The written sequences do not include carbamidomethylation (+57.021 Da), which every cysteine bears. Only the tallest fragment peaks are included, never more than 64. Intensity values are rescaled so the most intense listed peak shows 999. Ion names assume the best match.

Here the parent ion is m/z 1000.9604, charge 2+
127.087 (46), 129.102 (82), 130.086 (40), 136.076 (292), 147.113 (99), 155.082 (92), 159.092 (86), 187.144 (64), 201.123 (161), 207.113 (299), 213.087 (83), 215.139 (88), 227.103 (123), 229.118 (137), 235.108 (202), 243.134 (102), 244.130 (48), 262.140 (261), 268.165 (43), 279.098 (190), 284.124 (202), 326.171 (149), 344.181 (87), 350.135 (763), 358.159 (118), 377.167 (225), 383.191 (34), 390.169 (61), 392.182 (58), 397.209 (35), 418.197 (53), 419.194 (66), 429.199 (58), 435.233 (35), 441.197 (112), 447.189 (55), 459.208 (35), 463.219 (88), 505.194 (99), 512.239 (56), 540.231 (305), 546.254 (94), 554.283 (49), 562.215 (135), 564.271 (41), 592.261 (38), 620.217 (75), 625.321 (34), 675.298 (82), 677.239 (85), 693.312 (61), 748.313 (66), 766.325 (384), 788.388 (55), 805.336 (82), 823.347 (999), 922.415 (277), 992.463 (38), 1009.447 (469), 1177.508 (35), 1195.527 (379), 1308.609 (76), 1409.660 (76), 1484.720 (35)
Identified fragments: y(1) +K = 147.113, y(2) +D = 262.140, y(3) +D = 377.167, y(4) +Y = 540.231, y(6) +PE = 766.325, y(7) +G = 823.347, y(8) +V = 922.415, y(9) +S = 1009.447, y(10) +W = 1195.527, y(11) +L = 1308.609, y(12) +T = 1409.660, b(2) +AY = 235.108, b(3) +D = 350.135, b(4) +L = 463.219, b(5) +E = 592.261, b(6) +T = 693.312, b(8) +LW = 992.463, y(1)-H2O = 129.102, y(1)-NH3 = 130.086, y(2)-H2O = 244.130, y(6)-H2O = 748.313, y(7)-H2O = 805.336, y(10)-H2O = 1177.508, b(6)-H2O = 675.298, b(7)-H2O = 788.388, a(2) = 207.113, GP-CO internal = 127.087, GP internal = 155.082, TL-CO internal = 187.144, DL-CO internal = 201.123, TL internal = 215.139, PE internal = 227.103, DL internal = 229.118, LE internal = 243.134, YD internal = 279.098, GPE internal = 284.124, LET-H2O internal = 326.171, LET internal = 344.181, DLE internal = 358.159, VGPE internal = 383.191, PEY internal = 390.169, YDL internal = 392.182, GPEY internal = 447.189, DLET internal = 459.208, PEYD internal = 505.194, PEYDD internal = 620.217, Y immonium = 136.076, W immonium = 159.092
Assignment: AYDLETLWSVGPEYDDK
Conf.: 0.99
Formula: C91H129N19O32
Calculated monoisotopic mass: 1999.9051 Da
Matched intensity: 89%
Bonds covered: 14 of 16

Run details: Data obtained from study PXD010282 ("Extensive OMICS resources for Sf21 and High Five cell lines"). Species listed for the study: Spodoptera frugiperda and Trichoplusia ni. The sample: strain: Sf21; material: cells; extract: tryptic peptides, high pH reversed-phase prefractionated; method: MaxQuant Andromeda peak list, HCD FTMS. Cleavage enzyme: trypsin. Fragment m/z values are singly charged equivalents where a charge could be assigned, and as recorded otherwise.